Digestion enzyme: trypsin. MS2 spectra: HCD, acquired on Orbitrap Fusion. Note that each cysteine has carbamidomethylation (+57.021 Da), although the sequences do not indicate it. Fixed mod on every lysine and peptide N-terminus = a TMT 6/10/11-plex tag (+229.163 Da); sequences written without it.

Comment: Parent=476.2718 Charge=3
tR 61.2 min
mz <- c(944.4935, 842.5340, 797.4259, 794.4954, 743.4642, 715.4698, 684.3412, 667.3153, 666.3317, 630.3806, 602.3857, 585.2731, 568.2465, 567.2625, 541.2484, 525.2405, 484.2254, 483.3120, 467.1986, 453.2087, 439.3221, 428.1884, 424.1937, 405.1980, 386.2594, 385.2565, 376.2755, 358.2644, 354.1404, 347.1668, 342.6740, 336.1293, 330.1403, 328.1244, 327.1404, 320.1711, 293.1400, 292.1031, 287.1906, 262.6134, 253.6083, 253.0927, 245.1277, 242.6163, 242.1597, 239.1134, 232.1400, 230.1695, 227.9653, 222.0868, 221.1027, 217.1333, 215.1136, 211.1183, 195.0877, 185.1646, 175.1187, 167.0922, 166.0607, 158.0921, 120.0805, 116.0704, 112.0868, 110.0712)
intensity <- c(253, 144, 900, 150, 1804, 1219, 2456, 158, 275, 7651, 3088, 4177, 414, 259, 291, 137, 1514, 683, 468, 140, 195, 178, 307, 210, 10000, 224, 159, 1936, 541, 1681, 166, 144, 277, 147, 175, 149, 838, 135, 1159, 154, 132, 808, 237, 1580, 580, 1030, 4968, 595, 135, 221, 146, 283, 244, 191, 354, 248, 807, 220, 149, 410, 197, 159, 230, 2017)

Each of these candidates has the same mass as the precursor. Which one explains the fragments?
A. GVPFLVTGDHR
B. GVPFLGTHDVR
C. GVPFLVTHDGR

Option C. b and y ions that find a matching peak: 15 for A, 10 for B and 17 for C.

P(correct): 0.99
Identified fragments: 110.0712: immonium H | 112.0868: immonium R-NH3 | 120.0805: immonium F | 158.0921: y1-NH3 | 175.1187: y1 | 211.1183: int TH-CO | 215.1136: y2-NH3 | 217.1333: int PF-CO | 221.1027: int TH-H2O | 230.1695: intact tag | 232.1400: y2 | 239.1134: int TH | 242.6163: y4++ | 245.1277: int PF | 253.0927: int HD | 287.1906: b1 | 293.1400: y5++ | 330.1403: y3-NH3 | 336.1293: int THD-H2O | 342.6740: y6++ | 347.1668: y3 | 354.1404: int THD | 358.2644: a2 | 386.2594: b2 | 453.2087: int VTHD | 467.1986: y4-NH3 | 483.3120: b3 | 484.2254: y4 | 567.2625: y5-H2O | 568.2465: y5-NH3 | 585.2731: y5 | 602.3857: a4 | 630.3806: b4 | 666.3317: y6-H2O | 667.3153: y6-NH3 | 684.3412: y6 | 715.4698: a5 | 743.4642: b5 | 797.4259: y7 | 842.5340: b6 | 944.4935: y8